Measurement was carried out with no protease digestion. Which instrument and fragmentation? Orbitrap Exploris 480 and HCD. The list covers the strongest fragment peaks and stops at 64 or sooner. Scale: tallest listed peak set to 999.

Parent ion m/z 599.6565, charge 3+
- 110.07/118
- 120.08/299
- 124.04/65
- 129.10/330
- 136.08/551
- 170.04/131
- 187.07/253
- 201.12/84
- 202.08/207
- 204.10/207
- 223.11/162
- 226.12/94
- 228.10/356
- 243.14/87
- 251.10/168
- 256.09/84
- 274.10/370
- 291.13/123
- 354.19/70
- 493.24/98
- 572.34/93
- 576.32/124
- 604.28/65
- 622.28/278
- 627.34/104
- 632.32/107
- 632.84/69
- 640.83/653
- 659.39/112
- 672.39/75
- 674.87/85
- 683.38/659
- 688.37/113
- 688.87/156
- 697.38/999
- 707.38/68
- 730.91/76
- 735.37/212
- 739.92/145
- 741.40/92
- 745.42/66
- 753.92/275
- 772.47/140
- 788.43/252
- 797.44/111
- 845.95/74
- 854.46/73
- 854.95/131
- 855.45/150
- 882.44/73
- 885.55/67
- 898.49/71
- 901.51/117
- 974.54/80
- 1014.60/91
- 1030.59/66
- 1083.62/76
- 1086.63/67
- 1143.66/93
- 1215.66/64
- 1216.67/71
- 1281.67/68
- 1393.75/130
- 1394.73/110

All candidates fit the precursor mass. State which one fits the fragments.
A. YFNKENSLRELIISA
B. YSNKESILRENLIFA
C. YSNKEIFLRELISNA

C
Matched b and y ions per candidate: 2 for A, 4 for B and 14 for C.

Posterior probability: 99%
Fragment annotation: 204.10 -> y2, 291.13 -> y3, 251.10 -> b2, 493.24 -> b4, 622.28 -> b5, 735.37 -> b6, 882.44 -> b7, 576.32 -> b9++, 640.83 -> b10++, 1393.75 -> b11, 697.38 -> b11++, 753.92 -> b12++, 797.44 -> b13++, 854.46 -> b14++, 187.07 -> y2-NH3, 274.10 -> y3-NH3, 604.28 -> b5-H2O, 632.32 -> b10-NH3++, 688.37 -> b11-H2O++, 688.87 -> b11-NH3++, 788.43 -> b13-H2O++, 845.95 -> b14-NH3++, 223.11 -> a2, 201.12 -> IS internal, 202.08 -> SN internal, 243.14 -> NK internal, 120.08 -> imm. F, 136.08 -> imm. Y